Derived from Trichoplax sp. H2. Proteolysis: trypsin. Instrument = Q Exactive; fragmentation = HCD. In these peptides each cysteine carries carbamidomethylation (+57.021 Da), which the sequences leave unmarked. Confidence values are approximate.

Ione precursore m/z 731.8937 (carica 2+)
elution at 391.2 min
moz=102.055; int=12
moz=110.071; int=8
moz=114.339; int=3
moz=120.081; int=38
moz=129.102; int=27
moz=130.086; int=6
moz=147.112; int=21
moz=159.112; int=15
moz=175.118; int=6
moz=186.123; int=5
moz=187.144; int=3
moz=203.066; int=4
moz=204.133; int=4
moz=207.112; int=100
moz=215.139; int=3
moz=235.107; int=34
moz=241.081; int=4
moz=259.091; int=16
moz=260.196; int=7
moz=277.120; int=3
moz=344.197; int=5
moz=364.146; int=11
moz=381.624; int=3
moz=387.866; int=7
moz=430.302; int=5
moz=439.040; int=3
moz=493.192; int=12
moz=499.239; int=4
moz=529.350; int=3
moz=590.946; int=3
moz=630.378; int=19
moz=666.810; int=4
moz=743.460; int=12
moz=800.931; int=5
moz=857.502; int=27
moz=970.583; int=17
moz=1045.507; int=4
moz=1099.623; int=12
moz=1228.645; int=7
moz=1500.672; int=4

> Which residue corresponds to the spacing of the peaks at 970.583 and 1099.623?
The difference is 129.040, which corresponds to glutamate (E), residue mass 129.043.

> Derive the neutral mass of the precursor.
1461.773 Da, the result of (m/z minus 1.00728) times 2.

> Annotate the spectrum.
mz,ion
147.112,y1+
260.196,y2+
430.302,y4+
630.378,y6+
743.460,y7+
857.502,y8+
970.583,y9+
1099.623,y10+
235.107,b2+
364.146,b3+
493.192,b4+
129.102,y1-H2O+
130.086,y1-NH3+
207.112,a2+
241.081,int EE-H2O
259.091,int EE
102.055,imm. E
120.081,imm. F

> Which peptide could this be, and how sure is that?
SFEELNLAEAVLK
Certainty: 99%

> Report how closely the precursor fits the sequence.
The m/z should be 731.8930 in theory, so the error is +0.9 ppm.